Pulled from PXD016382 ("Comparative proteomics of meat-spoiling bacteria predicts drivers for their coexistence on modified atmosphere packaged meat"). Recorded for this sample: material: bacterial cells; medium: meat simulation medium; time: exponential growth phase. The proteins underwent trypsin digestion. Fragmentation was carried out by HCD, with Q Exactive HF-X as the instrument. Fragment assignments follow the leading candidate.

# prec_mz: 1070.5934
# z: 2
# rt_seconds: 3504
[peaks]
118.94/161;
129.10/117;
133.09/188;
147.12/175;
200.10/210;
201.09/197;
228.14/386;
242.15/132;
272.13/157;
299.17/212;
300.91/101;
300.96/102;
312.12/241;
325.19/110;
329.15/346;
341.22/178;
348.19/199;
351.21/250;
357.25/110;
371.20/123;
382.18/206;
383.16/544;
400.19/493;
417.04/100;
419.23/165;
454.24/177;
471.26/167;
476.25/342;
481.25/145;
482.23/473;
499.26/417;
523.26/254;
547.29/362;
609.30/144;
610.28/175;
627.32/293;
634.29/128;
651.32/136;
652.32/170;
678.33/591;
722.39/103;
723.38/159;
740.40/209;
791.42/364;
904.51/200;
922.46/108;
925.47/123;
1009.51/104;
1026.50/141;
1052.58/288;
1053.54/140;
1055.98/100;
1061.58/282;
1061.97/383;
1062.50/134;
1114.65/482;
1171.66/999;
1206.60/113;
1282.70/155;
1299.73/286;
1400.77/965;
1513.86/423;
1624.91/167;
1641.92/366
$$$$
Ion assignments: 147.12 is y1, 348.19 is y4, 419.23 is y5, 476.25 is y6, 547.29 is y7, 678.33 is y8, 791.42 is y9, 904.51 is y10, 1114.65 is y12, 1171.66 is y13, 1299.73 is y14, 1400.77 is y15, 1513.86 is y16, 1641.92 is y17, 200.10 is b2, 329.15 is b3, 400.19 is b4, 499.26 is b5, 627.32 is b6, 740.40 is b7, 129.10 is y1-H2O, 1282.70 is y14-NH3, 1624.91 is y17-NH3, 312.12 is b3-NH3, 382.18 is b4-H2O, 383.16 is b4-NH3, 481.25 is b5-H2O, 482.23 is b5-NH3, 609.30 is b6-H2O, 722.39 is b7-H2O, 723.38 is b7-NH3, 1009.51 is b10-NH3, 471.26 is a5, 1061.58 is p-H2O^2+, 201.09 is internal AE, 228.14 is internal VQ, 242.15 is internal QI, 272.13 is internal AEA, 299.17 is internal AVQ, 341.22 is internal VQI, 371.20 is internal AEAV
Candidate sequences:
#1 QAEAVQITQGPLLIMAGAGSGK [0.99]
Mods: none
Elemental formula: C92H158N26O30S
Theoretical neutral mass: 2139.1358 Da
Cleavages seen: 17 of 21
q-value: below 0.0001
Measured neutral mass: 2139.172 Da
Order not shown by the fragments: Q1-A2, P11-L12, G19-G21